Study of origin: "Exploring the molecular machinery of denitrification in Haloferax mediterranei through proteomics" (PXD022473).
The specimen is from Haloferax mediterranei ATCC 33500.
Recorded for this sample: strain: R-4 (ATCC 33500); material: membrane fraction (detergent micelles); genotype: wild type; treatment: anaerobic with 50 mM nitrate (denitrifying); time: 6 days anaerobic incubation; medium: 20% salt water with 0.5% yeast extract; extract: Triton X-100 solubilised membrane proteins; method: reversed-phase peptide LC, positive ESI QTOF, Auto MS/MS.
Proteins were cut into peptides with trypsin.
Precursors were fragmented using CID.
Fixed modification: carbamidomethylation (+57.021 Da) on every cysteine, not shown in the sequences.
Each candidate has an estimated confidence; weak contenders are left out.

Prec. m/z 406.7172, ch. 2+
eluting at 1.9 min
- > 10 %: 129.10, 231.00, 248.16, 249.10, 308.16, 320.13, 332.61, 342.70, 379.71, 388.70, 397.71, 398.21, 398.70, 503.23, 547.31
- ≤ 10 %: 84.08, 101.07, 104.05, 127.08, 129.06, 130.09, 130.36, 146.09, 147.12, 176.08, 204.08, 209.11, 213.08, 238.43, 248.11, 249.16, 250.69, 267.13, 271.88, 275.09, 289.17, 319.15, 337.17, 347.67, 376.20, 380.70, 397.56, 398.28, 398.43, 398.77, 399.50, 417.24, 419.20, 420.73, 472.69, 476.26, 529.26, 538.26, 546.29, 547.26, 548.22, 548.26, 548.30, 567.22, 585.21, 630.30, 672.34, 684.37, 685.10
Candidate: QHAVETK, 0.90
Modifications: none
Mass error: +1.3 ppm
Bonds covered: 4 of 6
Species: Haloferax mediterranei
Assigned peaks: Imm-K-17 = 84.08, a1 = 101.07, y1-17 = 130.09, b2-18 = 248.11, y2 = 248.16, b3-18 = 319.15, b3 = 337.17, parent-18^2 = 397.71, parent-17^2 = 398.21, b4-17 = 419.20, b5-18 = 547.26, y5 = 547.31, y6 = 684.37